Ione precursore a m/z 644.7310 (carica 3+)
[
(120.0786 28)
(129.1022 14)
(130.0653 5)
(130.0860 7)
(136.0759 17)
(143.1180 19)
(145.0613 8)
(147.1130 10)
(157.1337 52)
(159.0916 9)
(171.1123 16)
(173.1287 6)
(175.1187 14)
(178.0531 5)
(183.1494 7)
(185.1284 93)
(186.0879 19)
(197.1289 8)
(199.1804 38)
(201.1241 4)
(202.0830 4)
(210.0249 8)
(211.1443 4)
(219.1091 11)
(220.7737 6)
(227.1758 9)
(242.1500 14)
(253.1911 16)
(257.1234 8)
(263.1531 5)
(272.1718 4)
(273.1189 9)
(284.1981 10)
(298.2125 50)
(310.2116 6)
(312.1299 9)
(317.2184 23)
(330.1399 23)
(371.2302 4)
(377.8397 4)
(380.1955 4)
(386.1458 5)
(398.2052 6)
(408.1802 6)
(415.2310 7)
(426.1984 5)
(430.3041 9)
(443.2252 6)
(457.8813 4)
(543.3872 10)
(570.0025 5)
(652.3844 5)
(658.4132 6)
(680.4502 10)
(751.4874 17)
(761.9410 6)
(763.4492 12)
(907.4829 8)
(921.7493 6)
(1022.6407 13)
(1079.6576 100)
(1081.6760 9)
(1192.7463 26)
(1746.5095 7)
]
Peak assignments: y1 = 147.11, y3 = 317.22, y4 = 430.30, y5 = 543.39, y6 = 680.45, y7 = 751.49, y10 = 1022.64, y11 = 1079.66, y12 = 1192.75, b2 = 185.13, b3 = 298.21, y1-18 = 129.10, y1-17 = 130.09, y13-17^2 = 652.38, a2 = 157.13, int. IG-28 = 143.12, int. GS = 145.06, int. IG = 171.11, int. GQ = 186.09, int. LI-28 = 199.18, int. GSG = 202.08, int. LI = 227.18, int. QI = 242.15, int. SGQ = 273.12, int. LIG = 284.20, int. GSGQ = 330.14, int. LIGS = 371.23
Assignment: IALIGSGQIGGTLAHLIGLK
Estimated confidence: 99%
PTMs: none
Chemical formula: C88H154N24O24
Precursor mass error: +7.4 ppm
Explained intensity: 68%
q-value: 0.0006
Order not shown by the fragments: I1-A2, I4-Q8, G11-L13, G18-L19

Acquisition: Digest: trypsin. Which instrument? Q Exactive.